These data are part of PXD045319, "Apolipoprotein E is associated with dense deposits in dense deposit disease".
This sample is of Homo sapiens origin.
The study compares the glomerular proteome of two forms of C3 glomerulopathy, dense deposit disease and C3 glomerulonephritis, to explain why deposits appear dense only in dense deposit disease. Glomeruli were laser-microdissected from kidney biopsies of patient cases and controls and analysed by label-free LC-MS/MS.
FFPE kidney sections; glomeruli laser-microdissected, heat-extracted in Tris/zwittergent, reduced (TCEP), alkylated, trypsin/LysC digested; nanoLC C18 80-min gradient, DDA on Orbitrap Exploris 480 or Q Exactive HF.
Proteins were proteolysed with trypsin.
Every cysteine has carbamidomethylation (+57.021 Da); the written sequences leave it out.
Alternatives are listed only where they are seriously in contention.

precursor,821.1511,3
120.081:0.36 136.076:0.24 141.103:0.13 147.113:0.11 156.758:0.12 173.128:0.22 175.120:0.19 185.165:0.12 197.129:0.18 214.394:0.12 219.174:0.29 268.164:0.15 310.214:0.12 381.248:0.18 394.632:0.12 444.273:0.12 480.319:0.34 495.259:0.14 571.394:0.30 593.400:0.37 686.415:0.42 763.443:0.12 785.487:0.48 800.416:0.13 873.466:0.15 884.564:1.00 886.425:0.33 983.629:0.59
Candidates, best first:
#1 APVIVIPQSSISTNAVVVDLGLIR (confidence 90%)
Theoretical neutral mass: 2460.4316 Da
Matched intensity: 62%
Bond coverage: 10 of 23
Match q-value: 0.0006
What each peak is:
- 175.120: y1+ +R
- 571.394: y5+
- 686.415: y6+ +D
- 785.487: y7+ +V
- 884.564: y8+ +V
- 983.629: y9+ +V
- 268.164: b3+ +APV
- 381.248: b4+ +I
- 480.319: b5+ +V
- 593.400: b6+ +I
- 141.103: a2+
- 197.129: internal PV
- 310.214: internal PVI